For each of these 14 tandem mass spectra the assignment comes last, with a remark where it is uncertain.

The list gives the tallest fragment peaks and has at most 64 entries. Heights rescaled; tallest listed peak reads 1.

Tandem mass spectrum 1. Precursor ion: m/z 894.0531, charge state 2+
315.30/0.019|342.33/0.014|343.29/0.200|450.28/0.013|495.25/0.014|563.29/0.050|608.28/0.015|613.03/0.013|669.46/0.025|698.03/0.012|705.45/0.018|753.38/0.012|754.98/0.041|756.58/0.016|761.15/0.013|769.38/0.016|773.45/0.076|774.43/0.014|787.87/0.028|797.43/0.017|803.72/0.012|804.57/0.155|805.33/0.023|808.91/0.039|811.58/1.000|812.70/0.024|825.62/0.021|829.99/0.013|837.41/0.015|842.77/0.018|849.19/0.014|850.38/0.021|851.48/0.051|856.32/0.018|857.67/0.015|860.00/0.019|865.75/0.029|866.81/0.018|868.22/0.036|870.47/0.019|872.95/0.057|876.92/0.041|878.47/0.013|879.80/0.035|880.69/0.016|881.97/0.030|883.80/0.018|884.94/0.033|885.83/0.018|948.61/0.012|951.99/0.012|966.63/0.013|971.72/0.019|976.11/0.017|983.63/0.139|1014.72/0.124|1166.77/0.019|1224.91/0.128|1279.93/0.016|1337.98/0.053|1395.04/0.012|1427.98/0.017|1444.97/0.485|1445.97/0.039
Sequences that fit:
1) [TMT6plex]-LPPGPIPLPIIGNIF	very likely
Residues the ladder does not order: P2-I6, P7-L8, P9-I10, G12-F15
Peak assignments: 343.29: b1, 563.29: y5, 773.45: y7, 774.43: y7+i, 804.57: b6, 983.63: y9, 1014.72: b8, 1224.91: b10, 1337.98: b11, 1444.97: y14, 1445.97: y14+i

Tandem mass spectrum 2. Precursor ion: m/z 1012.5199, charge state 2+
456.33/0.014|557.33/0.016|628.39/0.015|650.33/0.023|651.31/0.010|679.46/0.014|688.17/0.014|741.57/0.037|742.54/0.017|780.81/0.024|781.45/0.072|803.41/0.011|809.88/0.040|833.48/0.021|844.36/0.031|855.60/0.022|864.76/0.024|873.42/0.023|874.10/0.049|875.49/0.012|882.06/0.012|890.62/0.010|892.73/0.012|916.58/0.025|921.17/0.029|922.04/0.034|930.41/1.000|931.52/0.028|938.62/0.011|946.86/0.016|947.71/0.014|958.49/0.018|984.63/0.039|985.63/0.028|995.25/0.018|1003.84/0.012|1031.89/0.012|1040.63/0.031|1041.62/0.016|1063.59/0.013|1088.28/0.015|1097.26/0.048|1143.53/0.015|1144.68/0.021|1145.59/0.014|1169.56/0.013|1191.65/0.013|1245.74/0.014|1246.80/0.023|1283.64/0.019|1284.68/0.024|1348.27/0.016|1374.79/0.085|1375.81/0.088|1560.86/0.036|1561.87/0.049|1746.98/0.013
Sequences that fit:
1) [TMT6plex]-LLTALNEC[Carbamidomethyl]TEWGQIF	very likely
Residues the ladder does not order: L1-L5, G12-F15
Peak assignments: 650.33: y5, 651.31: y5+i, 741.57: b5, 742.54: b5+i, 855.60: b6, 984.63: b7, 985.63: b7+i, 1040.63: y8, 1041.62: y8+i, 1144.68: b8, 1145.59: b8+i, 1245.74: b9, 1374.79: b10, 1375.81: b10+i, 1560.86: b11

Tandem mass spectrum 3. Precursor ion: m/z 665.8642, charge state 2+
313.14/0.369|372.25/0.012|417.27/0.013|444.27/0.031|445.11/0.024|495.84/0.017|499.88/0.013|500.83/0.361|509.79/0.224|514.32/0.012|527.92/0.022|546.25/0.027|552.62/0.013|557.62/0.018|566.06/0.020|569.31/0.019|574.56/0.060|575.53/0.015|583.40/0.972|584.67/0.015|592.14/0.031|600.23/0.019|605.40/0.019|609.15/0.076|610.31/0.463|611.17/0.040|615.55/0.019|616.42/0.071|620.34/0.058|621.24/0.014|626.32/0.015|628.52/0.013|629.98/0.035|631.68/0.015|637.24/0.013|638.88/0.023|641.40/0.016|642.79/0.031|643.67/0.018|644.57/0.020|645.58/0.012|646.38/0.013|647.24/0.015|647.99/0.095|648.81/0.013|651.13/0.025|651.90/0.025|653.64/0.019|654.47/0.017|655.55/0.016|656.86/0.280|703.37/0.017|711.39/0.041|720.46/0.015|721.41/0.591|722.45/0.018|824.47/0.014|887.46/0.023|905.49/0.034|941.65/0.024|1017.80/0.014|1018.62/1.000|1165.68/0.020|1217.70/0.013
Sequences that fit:
1) [TMT6plex]-YNLTPSIFF	near certain
Residues the ladder does not order: Y1-L3, P5-S6
Peak assignments: 313.14: y2, 610.31: y5, 611.17: y5+i, 620.34: b3, 621.24: b3+i, 656.86: parent-H2O^2, 711.39: y6, 721.41: b4, 722.45: b4+i, 887.46: b6-H2O, 905.49: b6, 1018.62: b7, 1165.68: b8

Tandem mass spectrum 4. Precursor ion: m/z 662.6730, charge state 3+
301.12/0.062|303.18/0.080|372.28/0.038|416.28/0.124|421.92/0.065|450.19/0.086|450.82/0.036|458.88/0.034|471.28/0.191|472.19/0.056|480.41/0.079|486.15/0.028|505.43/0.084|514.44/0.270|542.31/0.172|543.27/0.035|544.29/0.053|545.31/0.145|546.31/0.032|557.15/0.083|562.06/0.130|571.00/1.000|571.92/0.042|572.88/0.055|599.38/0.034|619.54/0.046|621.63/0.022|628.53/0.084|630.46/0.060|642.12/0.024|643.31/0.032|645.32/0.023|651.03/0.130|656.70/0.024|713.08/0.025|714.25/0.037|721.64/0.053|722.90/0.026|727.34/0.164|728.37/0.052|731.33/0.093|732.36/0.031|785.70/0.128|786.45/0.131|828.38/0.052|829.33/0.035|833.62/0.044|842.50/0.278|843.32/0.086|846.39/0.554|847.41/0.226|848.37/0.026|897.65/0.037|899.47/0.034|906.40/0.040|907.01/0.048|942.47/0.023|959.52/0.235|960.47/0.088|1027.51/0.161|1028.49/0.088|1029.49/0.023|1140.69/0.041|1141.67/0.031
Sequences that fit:
1) [TMT6plex]-AAVAGQDGQIDADELQR	near certain
Residues the ladder does not order: A12-D13
Peak assignments: 301.12: b1, 303.18: y2, 372.28: b2, 416.28: y3, 450.19: b8^2, 471.28: b3, 472.19: b3+i, 480.41: y8^2, 505.43: b9-H2O^2, 514.44: b9^2, 542.31: b4, 543.27: b4+i, 544.29: y9^2, 545.31: y4, 546.31: y4+i, 571.00: b10^2, 572.88: y10^2, 599.38: b5, 628.53: b11^2, 630.46: y11^2, 643.31: y5-NH3, 722.90: y13^2, 727.34: b6, 728.37: b6+i, 731.33: y6, 732.36: y6+i, 785.70: b14^2, 828.38: y7-H2O, 842.50: b7, 846.39: y7, 847.41: y7+i, 899.47: b8, 906.40: b16^2, 942.47: y8-NH3, 959.52: y8, 960.47: y8+i, 1027.51: b9, 1028.49: b9+i, 1140.69: b10, 1141.67: b10+i

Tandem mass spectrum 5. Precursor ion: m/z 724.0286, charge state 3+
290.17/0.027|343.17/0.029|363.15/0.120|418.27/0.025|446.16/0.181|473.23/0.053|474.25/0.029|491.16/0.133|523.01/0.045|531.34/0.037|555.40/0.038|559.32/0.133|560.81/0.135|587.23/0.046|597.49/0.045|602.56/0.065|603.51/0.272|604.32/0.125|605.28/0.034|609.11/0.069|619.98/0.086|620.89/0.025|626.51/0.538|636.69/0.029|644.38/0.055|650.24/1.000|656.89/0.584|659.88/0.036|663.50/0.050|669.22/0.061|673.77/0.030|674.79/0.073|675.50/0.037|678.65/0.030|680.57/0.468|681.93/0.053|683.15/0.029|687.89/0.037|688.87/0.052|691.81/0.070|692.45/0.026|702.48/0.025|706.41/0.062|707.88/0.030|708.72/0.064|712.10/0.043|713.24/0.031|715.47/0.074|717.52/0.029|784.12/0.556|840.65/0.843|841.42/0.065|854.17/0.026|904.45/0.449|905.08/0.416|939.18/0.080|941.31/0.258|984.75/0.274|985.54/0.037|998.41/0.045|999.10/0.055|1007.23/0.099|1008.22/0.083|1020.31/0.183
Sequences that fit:
1) [TMT6plex]-HDDRLNEESGALLQC[Carbamidomethyl]AL	near certain
Residues the ladder does not order: H1-E8
Peak assignments: 363.15: y3, 473.23: y4-H2O, 491.16: y4, 560.81: b13^3, 603.51: b14^3, 619.98: b8^2, 656.89: b15^3, 663.50: b9^2, 680.57: b16^3, 691.81: b10^2, 717.52: y6, 784.12: b12^2, 840.65: b13^2, 904.45: b14^2, 984.75: b15^2, 1020.31: b16^2

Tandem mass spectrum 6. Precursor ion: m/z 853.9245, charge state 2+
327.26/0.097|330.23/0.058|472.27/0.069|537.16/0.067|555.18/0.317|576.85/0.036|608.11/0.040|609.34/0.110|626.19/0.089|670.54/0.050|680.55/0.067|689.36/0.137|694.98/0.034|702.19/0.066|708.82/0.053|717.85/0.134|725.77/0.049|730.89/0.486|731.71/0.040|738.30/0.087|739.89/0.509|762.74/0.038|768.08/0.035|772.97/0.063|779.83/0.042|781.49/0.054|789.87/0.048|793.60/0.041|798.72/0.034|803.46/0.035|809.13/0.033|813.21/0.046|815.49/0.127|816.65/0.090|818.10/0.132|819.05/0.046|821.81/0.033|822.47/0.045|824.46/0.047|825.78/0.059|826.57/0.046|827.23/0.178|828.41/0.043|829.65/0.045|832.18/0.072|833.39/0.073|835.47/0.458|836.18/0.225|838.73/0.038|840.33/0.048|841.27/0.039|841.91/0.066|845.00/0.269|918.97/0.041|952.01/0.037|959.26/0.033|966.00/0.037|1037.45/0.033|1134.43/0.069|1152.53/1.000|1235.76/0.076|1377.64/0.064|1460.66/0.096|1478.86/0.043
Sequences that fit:
1) [TMT6plex]-LEHEDPSDPQTPL	near certain
Residues the ladder does not order: L1-E2, D5-S7, P9-Q10, P12-L13
Peak assignments: 330.23: y3, 472.27: b2, 555.18: y5, 609.34: b3, 689.36: b10^2, 730.89: b11-H2O^2, 738.30: b4, 739.89: b11^2, 835.47: b5-H2O, 845.00: parent-H2O^2, 1037.45: b7, 1134.43: b8-H2O, 1152.53: b8, 1377.64: b10, 1460.66: b11-H2O

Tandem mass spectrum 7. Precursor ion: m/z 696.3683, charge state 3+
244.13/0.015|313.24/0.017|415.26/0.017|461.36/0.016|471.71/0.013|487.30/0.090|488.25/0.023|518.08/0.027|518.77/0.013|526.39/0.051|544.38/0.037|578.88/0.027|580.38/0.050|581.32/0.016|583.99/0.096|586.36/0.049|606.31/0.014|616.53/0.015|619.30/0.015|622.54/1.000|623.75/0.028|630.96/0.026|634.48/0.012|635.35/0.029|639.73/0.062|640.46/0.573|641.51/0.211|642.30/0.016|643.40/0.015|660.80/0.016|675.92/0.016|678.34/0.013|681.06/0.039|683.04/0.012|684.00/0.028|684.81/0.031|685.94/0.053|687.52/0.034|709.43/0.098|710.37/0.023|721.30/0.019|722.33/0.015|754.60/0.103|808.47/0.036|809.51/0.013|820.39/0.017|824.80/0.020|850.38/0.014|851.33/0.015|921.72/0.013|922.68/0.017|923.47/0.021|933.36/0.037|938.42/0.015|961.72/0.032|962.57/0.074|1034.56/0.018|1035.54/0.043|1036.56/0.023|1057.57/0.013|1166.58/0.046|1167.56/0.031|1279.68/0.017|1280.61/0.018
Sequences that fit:
1) [TMT6plex]-AYTEEDLDLVEK[TMT6plex]GF	very likely
Residues the ladder does not order: A1-L7
Peak assignments: 526.39: b7^2, 580.38: y3, 581.32: y3+i, 583.99: b8^2, 622.54: b12^3, 640.46: b9^2, 681.06: b10-H2O^2, 709.43: y4, 710.37: y4+i, 754.60: b11^2, 808.47: y5, 809.51: y5+i, 933.36: b12^2, 961.72: b13^2, 1166.58: b8, 1167.56: b8+i

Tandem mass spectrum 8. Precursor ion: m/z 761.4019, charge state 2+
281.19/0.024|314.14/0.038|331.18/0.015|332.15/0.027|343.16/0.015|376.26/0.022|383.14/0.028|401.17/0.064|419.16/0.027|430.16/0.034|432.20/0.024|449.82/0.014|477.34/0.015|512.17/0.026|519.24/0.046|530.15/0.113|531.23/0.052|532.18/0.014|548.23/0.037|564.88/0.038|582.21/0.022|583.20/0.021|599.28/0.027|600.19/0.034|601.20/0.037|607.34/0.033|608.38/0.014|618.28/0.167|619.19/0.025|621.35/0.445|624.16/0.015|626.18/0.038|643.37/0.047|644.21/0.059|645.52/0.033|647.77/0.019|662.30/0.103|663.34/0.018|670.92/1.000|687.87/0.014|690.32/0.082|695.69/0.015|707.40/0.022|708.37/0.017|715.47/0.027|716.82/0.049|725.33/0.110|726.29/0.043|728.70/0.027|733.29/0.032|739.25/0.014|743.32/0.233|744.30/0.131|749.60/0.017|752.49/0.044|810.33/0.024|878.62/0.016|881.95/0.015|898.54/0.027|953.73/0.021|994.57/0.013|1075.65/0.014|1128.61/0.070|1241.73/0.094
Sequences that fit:
1) [TMT6plex]-NALAADIDDIVY	very likely
Residues the ladder does not order: N1-A4, A5-I7, V11-Y12
Peak assignments: 281.19: y2, 376.26: y3-H2O, 582.21: b4-NH3, 599.28: b4, 752.49: parent-H2O^2, 898.54: b7, 1128.61: b9, 1241.73: b10

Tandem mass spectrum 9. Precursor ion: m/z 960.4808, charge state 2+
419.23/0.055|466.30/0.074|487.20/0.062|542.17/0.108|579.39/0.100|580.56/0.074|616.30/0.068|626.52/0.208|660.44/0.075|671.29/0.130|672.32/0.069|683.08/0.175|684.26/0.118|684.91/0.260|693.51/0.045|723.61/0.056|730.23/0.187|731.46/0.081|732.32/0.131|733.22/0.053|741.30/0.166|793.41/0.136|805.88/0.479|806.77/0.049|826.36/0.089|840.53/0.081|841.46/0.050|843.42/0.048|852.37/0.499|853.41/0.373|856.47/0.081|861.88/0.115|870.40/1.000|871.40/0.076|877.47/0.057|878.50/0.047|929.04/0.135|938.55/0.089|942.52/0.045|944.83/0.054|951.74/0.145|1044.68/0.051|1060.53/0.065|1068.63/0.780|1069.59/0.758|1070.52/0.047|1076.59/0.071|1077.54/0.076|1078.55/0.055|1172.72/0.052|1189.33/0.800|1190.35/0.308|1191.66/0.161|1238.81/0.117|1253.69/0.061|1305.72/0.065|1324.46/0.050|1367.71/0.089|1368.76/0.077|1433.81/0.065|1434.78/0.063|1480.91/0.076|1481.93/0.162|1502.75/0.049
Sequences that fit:
1) [TMT6plex]-HVINFDLPSDIEEY	near certain
Residues the ladder does not order: H1-V2, D6-L7, P8-D10
Peak assignments: 466.30: b2, 579.39: b3, 693.51: b4, 805.88: b12^2, 840.53: b5, 841.46: b5+i, 852.37: y7, 870.40: b13^2, 938.55: b6-NH3, 951.74: parent-H2O^2, 1068.63: b7, 1324.46: y11-NH3, 1367.71: b10, 1368.76: b10+i, 1480.91: b11

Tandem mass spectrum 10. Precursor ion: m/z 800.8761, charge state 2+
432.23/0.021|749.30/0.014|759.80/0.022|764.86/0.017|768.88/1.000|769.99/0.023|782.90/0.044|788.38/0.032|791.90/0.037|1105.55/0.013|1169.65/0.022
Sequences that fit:
1) [TMT6plex]-SGYM[Oxidation]EGAVEAGER	toss-up
Peak assignments: 432.23: y4, 788.38: y8, 791.90: parent-H2O^2, 1169.65: b9

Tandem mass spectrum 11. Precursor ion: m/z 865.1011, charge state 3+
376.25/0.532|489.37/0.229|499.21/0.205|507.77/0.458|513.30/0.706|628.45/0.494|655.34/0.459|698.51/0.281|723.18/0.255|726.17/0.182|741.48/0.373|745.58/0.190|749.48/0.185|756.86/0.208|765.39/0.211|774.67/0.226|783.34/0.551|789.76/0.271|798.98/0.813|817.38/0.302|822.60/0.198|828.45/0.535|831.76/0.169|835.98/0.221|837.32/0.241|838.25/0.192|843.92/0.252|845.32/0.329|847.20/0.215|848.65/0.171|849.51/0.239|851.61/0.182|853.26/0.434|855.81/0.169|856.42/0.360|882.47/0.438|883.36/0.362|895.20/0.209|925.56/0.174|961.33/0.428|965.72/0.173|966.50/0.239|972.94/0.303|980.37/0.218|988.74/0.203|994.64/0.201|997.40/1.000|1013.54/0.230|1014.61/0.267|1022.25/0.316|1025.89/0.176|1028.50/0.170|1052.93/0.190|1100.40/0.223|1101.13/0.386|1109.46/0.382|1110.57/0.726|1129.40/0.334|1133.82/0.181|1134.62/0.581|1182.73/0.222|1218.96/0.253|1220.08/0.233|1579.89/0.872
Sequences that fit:
1) [TMT6plex]-YFDQVDISN[Ammonia-loss]GLDWSLDHK[TMT6plex]	likely
Peak assignments: 376.25: y1, 507.77: y6^2, 513.30: y2, 628.45: y3, 655.34: b3, 741.48: y4, 765.39: b4-H2O, 783.34: b4, 798.98: y12^2, 828.45: y5, 856.42: y13^2, 882.47: b5, 980.37: b6-NH3, 997.40: b6, 1014.61: y6, 1101.13: y17^2, 1109.46: b17^2, 1110.57: b7, 1129.40: y7, 1579.89: b12

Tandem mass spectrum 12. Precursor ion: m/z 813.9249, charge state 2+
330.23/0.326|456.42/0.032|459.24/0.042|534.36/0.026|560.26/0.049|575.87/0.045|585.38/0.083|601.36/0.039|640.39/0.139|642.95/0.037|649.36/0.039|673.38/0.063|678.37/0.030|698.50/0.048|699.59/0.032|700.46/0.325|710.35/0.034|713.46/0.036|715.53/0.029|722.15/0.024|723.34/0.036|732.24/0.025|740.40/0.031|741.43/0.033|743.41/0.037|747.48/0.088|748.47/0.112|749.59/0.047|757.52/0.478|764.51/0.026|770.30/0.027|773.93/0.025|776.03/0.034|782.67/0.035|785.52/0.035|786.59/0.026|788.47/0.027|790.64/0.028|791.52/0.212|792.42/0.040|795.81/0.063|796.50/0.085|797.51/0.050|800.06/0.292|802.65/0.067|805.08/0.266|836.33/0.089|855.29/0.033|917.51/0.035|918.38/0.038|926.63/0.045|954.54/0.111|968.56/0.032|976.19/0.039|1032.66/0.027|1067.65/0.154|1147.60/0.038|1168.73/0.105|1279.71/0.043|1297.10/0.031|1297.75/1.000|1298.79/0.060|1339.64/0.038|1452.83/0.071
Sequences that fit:
1) [TMT6plex]-GYEVIYLTEPVD	near certain
Residues the ladder does not order: G1-V4, P10-D12
Peak assignments: 330.23: y3, 459.24: y4, 560.26: y5, 673.38: y6, 678.37: b4, 791.52: b5, 792.42: b5+i, 805.08: parent-H2O^2, 836.33: y7, 954.54: b6, 1067.65: b7, 1168.73: b8, 1279.71: b9-H2O, 1297.75: b9, 1298.79: b9+i

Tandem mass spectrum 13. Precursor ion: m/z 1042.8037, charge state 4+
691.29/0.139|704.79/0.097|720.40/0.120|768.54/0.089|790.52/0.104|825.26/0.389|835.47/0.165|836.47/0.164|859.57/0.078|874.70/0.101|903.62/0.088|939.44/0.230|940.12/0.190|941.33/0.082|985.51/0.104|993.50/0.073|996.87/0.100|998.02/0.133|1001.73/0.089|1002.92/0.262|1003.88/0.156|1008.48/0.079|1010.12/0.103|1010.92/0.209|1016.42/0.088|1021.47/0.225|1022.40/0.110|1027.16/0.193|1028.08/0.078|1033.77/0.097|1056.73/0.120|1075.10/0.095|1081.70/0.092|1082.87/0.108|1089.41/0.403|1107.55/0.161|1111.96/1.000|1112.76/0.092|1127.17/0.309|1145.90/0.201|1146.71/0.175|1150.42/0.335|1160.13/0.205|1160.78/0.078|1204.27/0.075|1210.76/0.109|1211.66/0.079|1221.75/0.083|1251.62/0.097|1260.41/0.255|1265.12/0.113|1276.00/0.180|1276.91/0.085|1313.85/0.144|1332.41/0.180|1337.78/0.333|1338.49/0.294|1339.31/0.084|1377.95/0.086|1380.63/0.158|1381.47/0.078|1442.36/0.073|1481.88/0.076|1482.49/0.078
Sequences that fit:
1) [TMT6plex]-LYVDDSEK[TMT6plex]PLEENLADNDK[TMT6plex]EC[Carbamidomethyl]VIVWEK[TMT6plex] as its M+1 isotope	very likely
2) [TMT6plex]-LYVDDSEK[TMT6plex]PLEEN[Deamidated]LADNDK[TMT6plex]EC[Carbamidomethyl]VIVWEK[TMT6plex]	long shot
Either deamidation, or the instrument picked a heavier isotope.
Residues the ladder does not order: L1-D4, S6-E11, E12-N13, L14-D18, K19-V22, W25-K27
Peak assignments under the best match: 691.29: y3, 720.40: b4, 790.52: y4, 825.26: y9^2, 835.47: b5, 874.70: b11^2, 903.62: y5, 1089.41: y14^2, 1111.96: y22^3, 1145.90: b16^2 or y15^2, 1150.42: y23^3, 1210.76: y16^2, 1260.41: b18^2

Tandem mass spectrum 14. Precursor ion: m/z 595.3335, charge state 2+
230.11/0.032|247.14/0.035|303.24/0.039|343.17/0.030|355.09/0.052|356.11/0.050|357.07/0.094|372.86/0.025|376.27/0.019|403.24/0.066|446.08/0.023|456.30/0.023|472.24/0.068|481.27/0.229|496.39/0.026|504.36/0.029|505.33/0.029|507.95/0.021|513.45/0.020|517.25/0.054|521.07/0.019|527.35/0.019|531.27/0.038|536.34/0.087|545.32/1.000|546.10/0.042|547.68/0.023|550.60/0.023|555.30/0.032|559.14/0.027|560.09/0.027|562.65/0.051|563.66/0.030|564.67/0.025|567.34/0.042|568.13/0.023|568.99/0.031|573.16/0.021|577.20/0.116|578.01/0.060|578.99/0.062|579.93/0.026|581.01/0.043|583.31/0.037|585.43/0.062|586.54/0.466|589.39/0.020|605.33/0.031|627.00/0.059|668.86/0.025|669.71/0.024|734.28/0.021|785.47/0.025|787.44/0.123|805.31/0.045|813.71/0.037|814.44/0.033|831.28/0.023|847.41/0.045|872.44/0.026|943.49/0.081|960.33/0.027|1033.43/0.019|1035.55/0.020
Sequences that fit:
1) [TMT6plex]-LIEEETAR	toss-up
2) [TMT6plex]-LLEDSDLR	long shot
More than one sequence is compatible with the scan.
Peak assignments under the best match: 343.17: b1, 456.30: b2, 567.34: b3-H2O, 585.43: b3, 586.54: parent-H2O^2, 605.33: y5, 734.28: y6, 847.41: y7

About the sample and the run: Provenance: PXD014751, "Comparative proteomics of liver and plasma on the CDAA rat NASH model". The sample was taken from Rattus norvegicus. The sample: strain: Han Wistar (RjHan:WI); time: 12 weeks on diet; diet: CDAA and CSAA animals mixed in one TMT plex. The protein sample was treated with trypsin for digestion. MS instrument: Orbitrap Fusion Lumos | fragmentation: CID. Fragments were measured at unit resolution, so match them within 0.5 m/z.